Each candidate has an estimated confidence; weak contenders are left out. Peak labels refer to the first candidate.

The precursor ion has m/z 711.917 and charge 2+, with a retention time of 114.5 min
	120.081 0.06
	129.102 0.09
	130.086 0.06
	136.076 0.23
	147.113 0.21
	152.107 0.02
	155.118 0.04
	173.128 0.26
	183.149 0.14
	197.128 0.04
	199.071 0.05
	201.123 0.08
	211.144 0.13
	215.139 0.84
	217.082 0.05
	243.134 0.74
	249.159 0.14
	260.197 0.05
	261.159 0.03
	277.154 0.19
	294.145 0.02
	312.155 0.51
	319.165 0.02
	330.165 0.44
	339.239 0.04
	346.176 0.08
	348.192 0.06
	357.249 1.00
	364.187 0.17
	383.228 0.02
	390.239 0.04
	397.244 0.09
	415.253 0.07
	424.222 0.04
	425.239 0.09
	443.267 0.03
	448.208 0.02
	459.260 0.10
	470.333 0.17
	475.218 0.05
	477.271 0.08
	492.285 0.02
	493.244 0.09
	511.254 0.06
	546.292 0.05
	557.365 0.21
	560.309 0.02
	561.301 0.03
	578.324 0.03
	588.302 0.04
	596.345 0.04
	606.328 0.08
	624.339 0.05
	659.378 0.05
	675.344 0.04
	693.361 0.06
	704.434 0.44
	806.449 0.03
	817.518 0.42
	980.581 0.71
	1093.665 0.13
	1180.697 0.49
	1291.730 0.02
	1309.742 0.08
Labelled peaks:
147.11,y1 +K
260.20,y2 +I
357.25,y3 +P
470.33,y4 +L
557.37,y5 +S
704.43,y6 +F
817.52,y7 +L
980.58,y8 +Y
1093.67,y9 +I
1180.70,y10 +S
1309.74,y11 +E
243.13,b2 +LE
330.17,b3 +S
129.10,y1-H2O
130.09,y1-NH3
339.24,y3-H2O
1291.73,y11-H2O
312.16,b3-H2O
425.24,b4-H2O
588.30,b5-H2O
215.14,a2
173.13,int(SI-CO)
183.15,int(LP-CO)
199.07,int(ES-H2O)
201.12,int(SI)
211.14,int(LP)
217.08,int(ES)
249.16,int(IY-CO)
261.16,int(LF)
277.15,int(IY)
346.18,int(SIY-H2O)
348.19,int(LFS)
364.19,int(SIY)
390.24,int(IYL)
424.22,int(YLF)
477.27,int(SIYL)
511.25,int(YLFS)
120.08,imm. F
136.08,imm. Y
Candidate sequences:
1. LESIYLFSLPIK - 0.99
Modifications: none | Elemental formula: C70H111N13O18 | Monoisotopic mass: 1421.8170 Da | Explained intensity: 89% | Bond coverage: 11 of 11 | Observed mass: 1421.819 Da | Residues the ladder does not order: none

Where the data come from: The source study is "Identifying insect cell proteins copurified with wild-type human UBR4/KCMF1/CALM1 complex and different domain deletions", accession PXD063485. Species sampled: Trichoplusia ni. Experimental condition: strain: High Five cells; material: purified recombinant human UBR4/KCMF1/CALM1 complex with copurified insect proteins; extract: HisTrap affinity and size-exclusion purification. Protein digestion was performed with trypsin. Instrument: Orbitrap Exploris 480, HCD.